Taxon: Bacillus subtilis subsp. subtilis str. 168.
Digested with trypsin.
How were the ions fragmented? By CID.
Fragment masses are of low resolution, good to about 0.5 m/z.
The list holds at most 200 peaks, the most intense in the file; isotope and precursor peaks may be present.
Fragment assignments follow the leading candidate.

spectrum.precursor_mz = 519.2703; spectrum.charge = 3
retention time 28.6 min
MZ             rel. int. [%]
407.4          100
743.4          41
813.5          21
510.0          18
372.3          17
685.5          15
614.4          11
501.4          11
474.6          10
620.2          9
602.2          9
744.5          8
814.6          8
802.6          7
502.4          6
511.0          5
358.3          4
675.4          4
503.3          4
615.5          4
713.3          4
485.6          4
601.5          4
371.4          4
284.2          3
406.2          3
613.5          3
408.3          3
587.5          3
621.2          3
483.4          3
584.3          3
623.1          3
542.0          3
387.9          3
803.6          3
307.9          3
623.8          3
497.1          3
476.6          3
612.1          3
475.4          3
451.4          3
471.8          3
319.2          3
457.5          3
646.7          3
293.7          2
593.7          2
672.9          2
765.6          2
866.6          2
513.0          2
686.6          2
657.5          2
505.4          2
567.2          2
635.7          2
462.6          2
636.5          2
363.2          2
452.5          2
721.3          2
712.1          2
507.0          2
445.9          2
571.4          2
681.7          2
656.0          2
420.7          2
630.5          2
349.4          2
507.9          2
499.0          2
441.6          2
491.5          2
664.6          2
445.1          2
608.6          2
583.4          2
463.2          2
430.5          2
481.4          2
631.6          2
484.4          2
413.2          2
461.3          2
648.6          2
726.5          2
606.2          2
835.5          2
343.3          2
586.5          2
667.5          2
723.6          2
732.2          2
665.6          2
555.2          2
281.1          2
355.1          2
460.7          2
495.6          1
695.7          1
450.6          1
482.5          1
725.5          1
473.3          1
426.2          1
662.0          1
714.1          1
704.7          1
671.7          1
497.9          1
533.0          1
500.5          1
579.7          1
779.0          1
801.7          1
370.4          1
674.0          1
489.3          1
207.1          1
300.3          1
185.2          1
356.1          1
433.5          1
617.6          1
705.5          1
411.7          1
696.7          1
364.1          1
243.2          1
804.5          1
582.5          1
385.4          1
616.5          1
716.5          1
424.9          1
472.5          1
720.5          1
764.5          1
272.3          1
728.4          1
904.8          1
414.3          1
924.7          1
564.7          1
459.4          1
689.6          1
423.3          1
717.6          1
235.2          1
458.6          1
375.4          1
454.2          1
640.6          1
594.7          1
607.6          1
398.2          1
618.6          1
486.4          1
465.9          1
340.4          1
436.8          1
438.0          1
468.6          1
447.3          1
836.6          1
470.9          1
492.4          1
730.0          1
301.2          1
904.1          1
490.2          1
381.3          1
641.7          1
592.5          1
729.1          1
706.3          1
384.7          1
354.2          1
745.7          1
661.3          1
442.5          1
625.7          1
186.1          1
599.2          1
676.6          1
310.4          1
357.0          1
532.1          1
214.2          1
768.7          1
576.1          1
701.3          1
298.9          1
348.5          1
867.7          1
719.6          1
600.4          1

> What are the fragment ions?
587.5,y_5
813.5,y_7
407.4,y_7 2+
657.5,y_11 2+
501.4,b_4
614.4,b_5
743.4,b_6
372.3,b_3 or b_6 2+
615.5,b_5 iso1
744.5,b_6 iso1
814.6,y_7 iso1

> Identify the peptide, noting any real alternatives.
NKEEIEPEIMPVK
Posterior probability: 99%

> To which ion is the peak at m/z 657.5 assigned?
Peak m/z 657.5 -> y_11 2+: the last 11 residues (EEIEPEIMPVK), charge 2+.

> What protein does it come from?
Aspartate-semialdehyde dehydrogenase (asd, Q04797), residues 179 to 191.